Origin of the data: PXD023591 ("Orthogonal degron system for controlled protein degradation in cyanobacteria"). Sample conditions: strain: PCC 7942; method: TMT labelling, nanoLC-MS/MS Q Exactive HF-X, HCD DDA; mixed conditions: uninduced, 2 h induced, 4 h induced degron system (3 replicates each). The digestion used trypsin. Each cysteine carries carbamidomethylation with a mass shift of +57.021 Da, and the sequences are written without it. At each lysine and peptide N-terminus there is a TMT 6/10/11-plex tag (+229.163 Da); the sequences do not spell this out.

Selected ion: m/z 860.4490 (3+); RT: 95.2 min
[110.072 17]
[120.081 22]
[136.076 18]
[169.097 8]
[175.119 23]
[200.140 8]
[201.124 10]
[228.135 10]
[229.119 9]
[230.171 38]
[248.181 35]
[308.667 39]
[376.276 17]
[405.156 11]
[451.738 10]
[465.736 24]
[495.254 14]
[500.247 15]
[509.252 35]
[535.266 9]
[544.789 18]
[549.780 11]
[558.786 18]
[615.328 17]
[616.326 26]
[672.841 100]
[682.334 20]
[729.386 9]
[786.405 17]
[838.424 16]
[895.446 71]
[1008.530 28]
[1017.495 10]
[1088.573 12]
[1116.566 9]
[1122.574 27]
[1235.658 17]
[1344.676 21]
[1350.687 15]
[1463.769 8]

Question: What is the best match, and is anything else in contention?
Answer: RDDWQSVLDLNLGGVFLCSR (firm, 99%)

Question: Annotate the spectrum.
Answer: 120.08 Imm-F | 175.12 y1 | 200.14 LN-CO internal | 201.12 LD-CO internal | 228.14 LN internal | 229.12 LD internal | 230.17 whole tag | 308.67 b3++ | 405.16 y3-NH3 | 465.74 b5++ | 500.25 b6-H2O++ | 509.25 b6++ | 535.27 y4 | 549.78 b7-H2O++ | 558.79 b7++ | 615.33 b8++ | 616.33 b3 | 672.84 b9++ | 682.33 y5 | 729.39 b10++ | 786.41 b11++ | 838.42 y7 | 895.45 y8 | 1008.53 y9 | 1017.50 b6 | 1088.57 a7 | 1116.57 b7 | 1122.57 y10 | 1235.66 y11 | 1344.68 b9 | 1350.69 y12 | 1463.77 y13

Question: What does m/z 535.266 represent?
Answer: Ion: y4. m/z: 535.266. Corresponds to the last 4 residues (LCSR), charge 1+.

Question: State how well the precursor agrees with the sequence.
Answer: The deviation from the calculated m/z of 860.4461 is +3.4 ppm.